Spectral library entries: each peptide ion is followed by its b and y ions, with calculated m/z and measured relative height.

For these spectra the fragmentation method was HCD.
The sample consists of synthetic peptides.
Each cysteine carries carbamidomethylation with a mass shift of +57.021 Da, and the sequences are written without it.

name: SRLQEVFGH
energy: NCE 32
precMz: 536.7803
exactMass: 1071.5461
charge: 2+
         m/z    intensité  attribution
     156.077         1000           y1
     213.098          515           y2
     243.145            3        b4^2+
     244.140           35           b2
     307.666           19        b5^2+
     357.224           12           b3
     360.167          192           y3
     430.735            3        b7^2+
     459.235           50           y4
     485.283           46           b4
     493.264            4        y8^2+
     588.278           29           y5
     614.326          310           b5
     713.394          271           b6
     716.336           12           y6
     829.420           28           y7
     860.462          252           b7
     917.484          594           b8

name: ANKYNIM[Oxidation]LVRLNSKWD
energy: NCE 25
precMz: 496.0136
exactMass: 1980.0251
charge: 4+
         m/z    intensité  attribution
     134.045          277           y1
     186.087          124           b2
     296.148           36        b5^2+
     320.124          188           y2
     352.690           48        b6^2+
     426.208           50        b7^2+
     426.561           77       y10^3+
     459.743          133        y7^2+
     464.255          260       y11^3+
     509.277          335        y8^2+
     556.624           38       y13^3+
     565.819          887        y9^2+
     591.289          353           b5
     599.322          483       y14^3+
     637.337         1000       y15^3+
     639.337          919       y10^2+
     695.879           84       y11^2+
     704.373          104           b6
     752.901           55       y12^2+
     834.432           97       y13^2+

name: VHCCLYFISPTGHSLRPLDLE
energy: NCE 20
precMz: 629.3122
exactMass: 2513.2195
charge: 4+
         m/z    intensité  attribution
     148.060           54           y1
     237.135           14           b2
     279.102            8        b4^2+
     335.644           78        b5^2+
     397.165            6           b3
     417.175          131        b6^2+
     445.574           43       y12^3+
     474.584           40       y13^3+
     490.710          185        b7^2+
     512.279           43       y14^3+
     547.252           75        b8^2+
     557.196           84           b4
     561.302           86       y15^3+
     568.807            7       y10^2+
     586.308           29           y5
     590.768           61        b9^2+
     615.656           32       y16^3+
     619.330           14       y11^2+
     643.647            4       b16^3+
     667.857          500       y12^2+
     670.280          317           b5
     711.373         1000       y13^2+
     742.409            9           y6
     752.035           47       b19^3+
     760.038            6       y19^3+
     767.915          724       y14^2+
     789.729          107       b20^3+
     833.343          289           b6
     841.449          672       y15^2+
     886.916           19       b15^2+
     922.981          127       y16^2+
     942.525           16           y8
     980.412          203           b7
    1093.496           19           b8
    1136.606            6          y10

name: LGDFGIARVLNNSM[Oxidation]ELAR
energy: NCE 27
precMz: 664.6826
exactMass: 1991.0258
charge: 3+
         m/z    intensité  attribution
     171.113          114           b2
     175.119           19           y1
     246.156           13           y2
     286.140          320           b3
     318.163            7        y5^2+
     359.240           20           y3
     361.679           13        y6^2+
     415.730           25        b8^2+
     418.700           13        y7^2+
     433.208           40           b4
     465.264           30        b9^2+
     475.722            9        y8^2+
     488.283           37           y4
     490.230           56           b5
     521.806           14       b10^2+
     532.264           14        y9^2+
     578.827            9       b11^2+
     581.798            2       y10^2+
     603.314           37           b6
     635.318           43           y5
     635.849            9       b12^2+
     659.848           64       y11^2+
     674.351            6           b7
     695.367          423       y12^2+
     722.350           54           y6
     751.909          217       y13^2+
     752.882            3       b14^2+
     780.420         1000       y14^2+
     817.404            5       b15^2+
     830.452           15           b8
     836.393           46           y7
     853.954          434       y15^2+
     873.946            2       b16^2+
     911.467          374       y16^2+
     929.520           38           b9
     939.978          665       y17^2+
     950.436           85           y8
    1042.604           22          b10
    1063.520           18           y9
    1156.647           14          b11
    1162.589            6          y10
    1270.690            6          b12
    1357.722            2          b13

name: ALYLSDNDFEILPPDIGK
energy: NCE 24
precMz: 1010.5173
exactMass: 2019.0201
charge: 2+
         m/z    intensité  attribution
     147.113            6           y1
     185.128           18           b2
     204.134           45           y2
     317.218           21           y3
     348.192          121           b3
     432.245            8           y4
     461.276           26           b4
     529.298           43           y5
     548.308           12           b5
     626.351         1000           y6
     663.335           12           b6
     739.435          119           y7
     777.378           10           b7
     836.925            6       y15^2+
     852.519           30           y8
     892.405           18           b8
     918.457           10       y16^2+
     981.562           27           y9
    1039.473           17           b9
    1128.630           34          y10
    1168.516           44          b10
    1243.657           15          y11
    1281.600           93          b11
    1357.700           18          y12
    1394.684           80          b12
    1472.727           21          y13
    1491.737            6          b13
    1559.759           69          y14
    1672.843           17          y15

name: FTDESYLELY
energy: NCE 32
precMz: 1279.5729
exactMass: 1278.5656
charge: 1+
         m/z    intensité  attribution
     182.081          319           y1
     249.123         1000           b2
     295.165          466           y2
     364.150          887           b3
     493.193          959           b4
     580.225          579           b5
     743.288          489           b6
     856.372          232           b7
     985.415          170           b8

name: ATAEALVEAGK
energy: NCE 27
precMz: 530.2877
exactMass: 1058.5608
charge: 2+
         m/z    intensité  attribution
     147.113          170           y1
     173.092          841           b2
     204.134          105           y2
     244.129           80           b3
     275.171          160           y3
     373.172          128           b4
     404.214          235           y4
     444.245           97        y9^2+
     494.769           89       y10^2+
     503.282          388           y5
     616.366          521           y6
     656.361           68           b7
     687.404          798           y7
     816.446          684           y8
     887.483         1000           y9

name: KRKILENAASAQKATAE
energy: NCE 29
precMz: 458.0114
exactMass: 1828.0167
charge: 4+
         m/z    intensité  attribution
     148.060          884           y1
     219.098          151           y2
     318.535           27        b8^3+
     320.145           18           y3
     320.237           20        b5^2+
     324.172           19        y6^2+
     359.690           47        y7^2+
     371.224           55       b10^3+
     384.758           67        b6^2+
     438.725           22        y9^2+
     441.780          226        b7^2+
     477.298         1000        b8^2+
     480.288           31       b13^3+
     503.967          221       b14^3+
     512.817          711        b9^2+
     519.277          262           y5
     526.382           17           b4
     537.649          233       b15^3+
     556.333          542       b10^2+
     561.328          239       b16^3+
     567.648           12       y16^3+
     591.851          342       b11^2+
     639.466           17           b5
     647.336          214           y6
     655.881          455       b12^2+
     718.373           67           y7
     719.928           64       b13^2+
     755.447           95       b14^2+
     768.509           36           b6
     805.405          109           y8
     805.970           18       b15^2+
     953.589           19           b8
    1024.626           19           b9
    1182.695           19          b11

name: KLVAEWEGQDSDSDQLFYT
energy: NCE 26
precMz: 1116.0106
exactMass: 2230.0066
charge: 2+
         m/z    intensité  attribution
     120.066           21           y1
     242.186           31           b2
     283.129          306           y2
     341.255          183           b3
     412.292          171           b4
     430.197          129           y3
     541.334          289           b5
     543.281           40           y4
     679.815           34       b12^2+
     727.414          184           b6
     780.844          189       b14^2+
     844.874          732       b15^2+
     856.456          274           b7
     901.416         1000       b16^2+
     913.478           64           b8
     974.950          309       b17^2+
    1041.536          171           b9
    1056.481          153       b18^2+
    1156.563          120          b10
    1243.595           62          b11
    1358.622           75          b12
    1375.565           40          y12

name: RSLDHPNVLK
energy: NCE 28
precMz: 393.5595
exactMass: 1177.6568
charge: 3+
         m/z    intensité  attribution
     147.113          244           y1
     260.197           63           y2
     285.684          277        y5^2+
     305.159          143        b5^2+
     353.685           13        b6^2+
     354.214           42        y6^2+
     357.224           36           b3
     359.265           49           y3
     410.707         1000        b7^2+
     460.241          500        b8^2+
     472.251          806           b4
     473.308           64           y4
     516.783           96        b9^2+
     570.361          326           y5
     609.310          455           b5

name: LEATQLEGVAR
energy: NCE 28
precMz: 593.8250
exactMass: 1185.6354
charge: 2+
         m/z    intensité  attribution
     175.119           53           y1
     243.134          762           b2
     246.156          122           y2
     314.171          217           b3
     345.224           28           y3
     386.719           41        y7^2+
     402.246          303           y4
     415.219           70           b4
     437.243           67        y8^2+
     472.762           44        y9^2+
     531.289          434           y5
     537.283           25       y10^2+
     543.277           76           b5
     644.373          513           y6
     656.361           39           b6
     772.431          408           y7
     785.404           19           b7
     842.425            3           b8
     873.479          479           y8
     941.494           10           b9
     944.516         1000           y9
    1073.559          120          y10